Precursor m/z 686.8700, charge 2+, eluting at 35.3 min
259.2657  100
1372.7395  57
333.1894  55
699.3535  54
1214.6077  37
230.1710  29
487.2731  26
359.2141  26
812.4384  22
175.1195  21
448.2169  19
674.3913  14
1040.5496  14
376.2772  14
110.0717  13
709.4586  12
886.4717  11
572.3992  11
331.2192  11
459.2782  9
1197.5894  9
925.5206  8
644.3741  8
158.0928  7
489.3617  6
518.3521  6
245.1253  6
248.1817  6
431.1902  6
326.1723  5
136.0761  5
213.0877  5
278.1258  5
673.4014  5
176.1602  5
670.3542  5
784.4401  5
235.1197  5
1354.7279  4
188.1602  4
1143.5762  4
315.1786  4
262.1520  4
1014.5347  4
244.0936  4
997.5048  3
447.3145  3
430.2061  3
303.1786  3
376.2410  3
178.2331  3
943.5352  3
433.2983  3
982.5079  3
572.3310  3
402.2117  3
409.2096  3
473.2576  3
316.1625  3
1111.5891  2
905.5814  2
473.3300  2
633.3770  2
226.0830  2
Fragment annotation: 175.12: y1 | 262.15: y2 | 333.19: y3 | 448.22: y4 | 674.39: y6 | 886.47: y8 | 1014.53: y9 | 359.21: b1 | 487.27: b2 | 699.35: b4 | 812.44: b5 | 925.52: b6 | 1040.55: b7 | 1111.59: b8 | 158.09: y1-NH3 | 245.13: y2-NH3 | 315.18: y3-H2O | 316.16: y3-NH3 | 430.21: y4-H2O | 431.19: y4-NH3 | 997.50: y9-NH3 | 331.22: a1 | 459.28: a2 | 784.44: a5 | 1372.74: precursor | 213.09: PD internal | 326.17: PDI internal | 230.17: intact tag
Top candidate: (+229.16)-EQPDIIN(+0.98)ASR
Assignment confidence: very strong, 99%
Lower-ranked matches: none
Chemical formula: C55[13C]4H98N15[15N]O21
Calculated monoisotopic mass: 1371.7197 Da
Precursor error: +4.2 ppm
Matched intensity: 59%
Cleavages seen: 8 of 9
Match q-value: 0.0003
Protein match: Signal recognition particle protein (ffh, P37105)
Protein positions: 389-398
Organism: Bacillus subtilis
Residues whose order the peaks leave open: P3-D4

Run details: In terms of species, the sample is from Bacillus subtilis PY79. Recorded for this sample: strain: PY79; material: mature spores; extract: high pH reversed-phase peptide fraction; fraction: 1. Proteins were subjected to digestion with trypsin. Instrument of acquisition: Orbitrap Fusion.